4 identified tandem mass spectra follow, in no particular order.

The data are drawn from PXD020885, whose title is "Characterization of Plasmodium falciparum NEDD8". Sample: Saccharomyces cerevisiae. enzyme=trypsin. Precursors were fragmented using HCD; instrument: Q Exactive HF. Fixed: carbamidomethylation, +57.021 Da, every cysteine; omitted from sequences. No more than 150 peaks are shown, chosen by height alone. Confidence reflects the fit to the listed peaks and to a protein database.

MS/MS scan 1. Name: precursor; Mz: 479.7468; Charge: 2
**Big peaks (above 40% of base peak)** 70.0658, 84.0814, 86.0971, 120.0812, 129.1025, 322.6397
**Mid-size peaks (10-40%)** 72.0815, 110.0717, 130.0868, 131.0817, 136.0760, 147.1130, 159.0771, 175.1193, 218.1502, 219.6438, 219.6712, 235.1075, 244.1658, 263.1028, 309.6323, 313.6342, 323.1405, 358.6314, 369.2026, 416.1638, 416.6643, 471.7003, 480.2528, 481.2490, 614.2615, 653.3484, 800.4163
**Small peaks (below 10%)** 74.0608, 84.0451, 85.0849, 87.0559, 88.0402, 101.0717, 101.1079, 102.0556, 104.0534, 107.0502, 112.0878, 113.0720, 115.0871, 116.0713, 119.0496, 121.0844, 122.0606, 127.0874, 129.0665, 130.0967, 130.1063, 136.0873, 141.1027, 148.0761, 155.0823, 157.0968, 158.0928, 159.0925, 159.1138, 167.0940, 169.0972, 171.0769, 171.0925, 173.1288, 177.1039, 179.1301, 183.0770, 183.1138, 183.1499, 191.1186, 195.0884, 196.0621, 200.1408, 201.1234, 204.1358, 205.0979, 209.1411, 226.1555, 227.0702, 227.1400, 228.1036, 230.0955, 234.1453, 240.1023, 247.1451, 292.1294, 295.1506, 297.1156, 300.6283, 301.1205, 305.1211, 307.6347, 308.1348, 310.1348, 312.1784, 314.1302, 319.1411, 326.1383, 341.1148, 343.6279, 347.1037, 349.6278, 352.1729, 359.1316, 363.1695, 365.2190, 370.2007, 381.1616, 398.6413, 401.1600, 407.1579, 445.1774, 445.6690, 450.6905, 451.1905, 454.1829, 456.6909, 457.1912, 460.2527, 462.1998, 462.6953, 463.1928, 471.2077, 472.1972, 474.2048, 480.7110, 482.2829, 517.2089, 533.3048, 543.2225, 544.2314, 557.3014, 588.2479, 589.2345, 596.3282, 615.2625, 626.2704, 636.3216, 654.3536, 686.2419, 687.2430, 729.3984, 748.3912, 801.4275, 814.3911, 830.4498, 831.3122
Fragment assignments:
- y1+, 175.1193
- y2+, 312.1784
- y3+, 369.2026
- y4+, 482.2829
- y5+, 596.3282
- y6+, 653.3484
- y7+, 800.4163
- b2+, 159.0771
- b4+, 363.1695
- y1-NH3+, 158.0928
- y2-NH3+, 295.1506
- y3-NH3+, 352.1729
- y6-NH3+, 636.3216
- a2+, 131.0817
- int. FGN, 319.1411
- imm L/I, 86.0971
- imm N, 87.0559
- imm H, 110.0717
- imm R-NH3, 112.0878
- imm F, 120.0812
- imm F M+1, 121.0844
- y6+ M+1, 654.3536
Assignment: SAFGNIGHR
Confidence: 99%
Precursor error: +1.0 ppm
Bonds covered: 7 of 8
Species: Saccharomyces cerevisiae

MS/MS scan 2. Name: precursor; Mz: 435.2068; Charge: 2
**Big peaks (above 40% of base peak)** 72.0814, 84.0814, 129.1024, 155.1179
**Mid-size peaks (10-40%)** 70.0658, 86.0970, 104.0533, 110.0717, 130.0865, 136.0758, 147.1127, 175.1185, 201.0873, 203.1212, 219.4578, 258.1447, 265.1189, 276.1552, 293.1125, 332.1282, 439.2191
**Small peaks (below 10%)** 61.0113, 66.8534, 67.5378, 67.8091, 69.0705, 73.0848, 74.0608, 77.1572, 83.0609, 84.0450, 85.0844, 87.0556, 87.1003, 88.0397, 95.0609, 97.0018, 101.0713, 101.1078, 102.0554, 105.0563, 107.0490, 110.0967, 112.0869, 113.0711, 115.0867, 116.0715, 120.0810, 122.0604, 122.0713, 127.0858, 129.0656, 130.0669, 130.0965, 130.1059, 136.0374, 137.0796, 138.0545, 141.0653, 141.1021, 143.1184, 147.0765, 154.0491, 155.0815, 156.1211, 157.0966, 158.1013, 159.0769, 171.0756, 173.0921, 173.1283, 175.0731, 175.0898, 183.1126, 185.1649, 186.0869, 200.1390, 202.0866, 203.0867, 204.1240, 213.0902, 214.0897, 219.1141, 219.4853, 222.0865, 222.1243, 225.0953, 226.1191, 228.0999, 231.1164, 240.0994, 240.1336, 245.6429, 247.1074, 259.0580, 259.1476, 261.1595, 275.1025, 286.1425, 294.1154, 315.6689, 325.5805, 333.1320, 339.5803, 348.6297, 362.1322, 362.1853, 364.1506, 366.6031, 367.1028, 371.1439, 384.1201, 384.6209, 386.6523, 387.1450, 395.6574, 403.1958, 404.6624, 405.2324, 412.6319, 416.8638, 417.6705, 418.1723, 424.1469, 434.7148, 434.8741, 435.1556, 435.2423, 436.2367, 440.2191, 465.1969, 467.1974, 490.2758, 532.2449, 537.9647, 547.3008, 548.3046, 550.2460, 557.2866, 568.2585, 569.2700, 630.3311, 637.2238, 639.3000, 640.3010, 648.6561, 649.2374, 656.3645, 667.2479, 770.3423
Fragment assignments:
- y1+, 147.1127
- y2+, 276.1552
- y3+, 439.2191
- y4+, 568.2585
- y5+, 639.3000
- y6+, 770.3423
- b2+, 231.1164
- y1-H2O+, 129.1024
- y1-NH3+, 130.0865
- y2-H2O+, 258.1447
- y4-H2O+, 550.2460
- a2+, 203.1212
- int. MAE, 332.1282
- int. AEY, 364.1506
- imm V, 72.0814
- imm E-H2O, 84.0450
- imm K-NH3, 84.0814
- imm K, 101.1078
- imm E, 102.0554
- imm M, 104.0533
- imm Y, 136.0758
- imm V M+1, 73.0848
- imm K-NH3 M+1, 85.0844
- imm M M+1, 105.0563
- imm Y M+1, 137.0796
- a2+ M+1, 204.1240
- y2-H2O+ M+1, 259.1476
- int. MAE M+1, 333.1320
- y3+ M+1, 440.2191
- y5+ M+1, 640.3010
Assignment: VMAEYEK
Confidence: 99%
Precursor error: -1.2 ppm
Bonds covered: 6 of 6
Species: Saccharomyces cerevisiae

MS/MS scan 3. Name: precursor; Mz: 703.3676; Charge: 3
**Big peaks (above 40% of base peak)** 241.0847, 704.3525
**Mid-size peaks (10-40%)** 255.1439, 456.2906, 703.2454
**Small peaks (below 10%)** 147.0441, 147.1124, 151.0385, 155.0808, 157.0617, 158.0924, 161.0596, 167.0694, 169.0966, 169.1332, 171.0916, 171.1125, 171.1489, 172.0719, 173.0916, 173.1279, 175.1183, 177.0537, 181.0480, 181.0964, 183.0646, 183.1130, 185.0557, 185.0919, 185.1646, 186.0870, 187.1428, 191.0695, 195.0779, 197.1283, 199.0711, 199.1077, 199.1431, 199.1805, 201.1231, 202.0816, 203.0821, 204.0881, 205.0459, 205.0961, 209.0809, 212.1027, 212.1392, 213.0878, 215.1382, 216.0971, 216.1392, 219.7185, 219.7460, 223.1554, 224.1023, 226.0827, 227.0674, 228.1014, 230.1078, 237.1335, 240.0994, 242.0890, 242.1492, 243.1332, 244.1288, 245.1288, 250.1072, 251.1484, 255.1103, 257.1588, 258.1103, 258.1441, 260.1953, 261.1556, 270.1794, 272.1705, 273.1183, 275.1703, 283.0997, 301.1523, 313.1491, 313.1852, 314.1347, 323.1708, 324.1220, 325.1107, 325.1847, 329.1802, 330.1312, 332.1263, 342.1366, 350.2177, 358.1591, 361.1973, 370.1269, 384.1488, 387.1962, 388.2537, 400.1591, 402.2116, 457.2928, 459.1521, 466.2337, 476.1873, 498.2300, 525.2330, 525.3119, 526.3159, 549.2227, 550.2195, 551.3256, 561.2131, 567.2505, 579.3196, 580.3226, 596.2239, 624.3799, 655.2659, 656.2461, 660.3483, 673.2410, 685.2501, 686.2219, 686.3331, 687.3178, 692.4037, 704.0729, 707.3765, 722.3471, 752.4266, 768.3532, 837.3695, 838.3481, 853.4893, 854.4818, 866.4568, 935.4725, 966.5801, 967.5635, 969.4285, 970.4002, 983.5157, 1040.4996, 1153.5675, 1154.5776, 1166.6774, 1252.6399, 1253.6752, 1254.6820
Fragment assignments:
- y1+, 147.1124
- y2+, 275.1703
- y3+, 388.2537
- y4+, 525.3119
- y5+, 624.3799
- y7+, 853.4893
- y10+, 1166.6774
- b2+, 243.1332
- b3+, 358.1591
- y2-H2O+, 257.1588
- y2-NH3+, 258.1441
- b8-H2O+, 837.3695
- b8-NH3+, 838.3481
- a2+, 215.1382
- a2+ M+1, 216.1392
- y4+ M+1, 526.3159
Assignment: LEDPTNGQSSIITQVHLQK
Confidence: 90%
Precursor error: -4.7 ppm
Bonds covered: 9 of 18
Species: Saccharomyces cerevisiae

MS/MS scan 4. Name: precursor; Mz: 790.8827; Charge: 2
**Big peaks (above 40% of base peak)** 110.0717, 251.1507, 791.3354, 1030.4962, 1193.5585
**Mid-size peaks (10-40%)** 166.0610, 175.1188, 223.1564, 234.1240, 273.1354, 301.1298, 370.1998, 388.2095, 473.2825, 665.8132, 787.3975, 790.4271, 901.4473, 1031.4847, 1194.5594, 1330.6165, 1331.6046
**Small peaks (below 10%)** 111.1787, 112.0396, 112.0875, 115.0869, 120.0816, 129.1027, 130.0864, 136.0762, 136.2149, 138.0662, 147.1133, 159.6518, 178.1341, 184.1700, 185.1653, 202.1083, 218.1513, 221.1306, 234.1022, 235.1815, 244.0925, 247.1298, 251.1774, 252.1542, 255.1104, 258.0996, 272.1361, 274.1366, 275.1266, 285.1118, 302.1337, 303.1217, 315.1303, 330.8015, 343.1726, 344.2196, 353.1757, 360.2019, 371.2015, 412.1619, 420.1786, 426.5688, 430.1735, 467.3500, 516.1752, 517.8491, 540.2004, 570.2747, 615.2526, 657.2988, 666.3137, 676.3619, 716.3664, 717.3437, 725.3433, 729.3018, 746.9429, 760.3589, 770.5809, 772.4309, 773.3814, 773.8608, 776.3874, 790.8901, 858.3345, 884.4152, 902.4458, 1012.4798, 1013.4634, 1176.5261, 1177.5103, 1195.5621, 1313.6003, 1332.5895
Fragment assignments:
- y1+, 175.1188
- y3+, 360.2019
- y4+, 473.2825
- y6+, 716.3664
- y7+, 787.3975
- y8+, 901.4473
- y9+, 1030.4962
- y10+, 1193.5585
- y11+, 1330.6165
- y11++, 665.8132
- b2+, 251.1507
- b3+, 388.2095
- y2-NH3+, 272.1361
- y3-NH3+, 343.1726
- y8-NH3+, 884.4152
- y9-H2O+, 1012.4798
- y9-NH3+, 1013.4634
- y10-NH3+, 1176.5261
- y11-NH3+, 1313.6003
- y11-NH3++, 657.2988
- y12-H2O++, 725.3433
- b3-H2O+, 370.1998
- a2+, 223.1564
- int. EN, 244.0925
- int. HH-CO, 247.1298
- int. HY-CO, 273.1354
- int. HH, 275.1266
- int. HY, 301.1298
- int. ENA, 315.1303
- int. HYE-H2O, 412.1619
- int. HYE, 430.1735
- imm H, 110.0717
- imm R-NH3, 112.0875
- imm Y, 136.0762
- b2+ M+1, 252.1542
- int. HY-CO M+1, 274.1366
- int. HY M+1, 302.1337
- b3-H2O+ M+1, 371.2015
- y11++ M+1, 666.3137
- y8+ M+1, 902.4458
- y10+ M+1, 1194.5594
- y10+ M+2, 1195.5621
Assignment: LHHYENANELANR
Confidence: 99%
Precursor error: +1.1 ppm
Bonds covered: 9 of 12
Species: Saccharomyces cerevisiae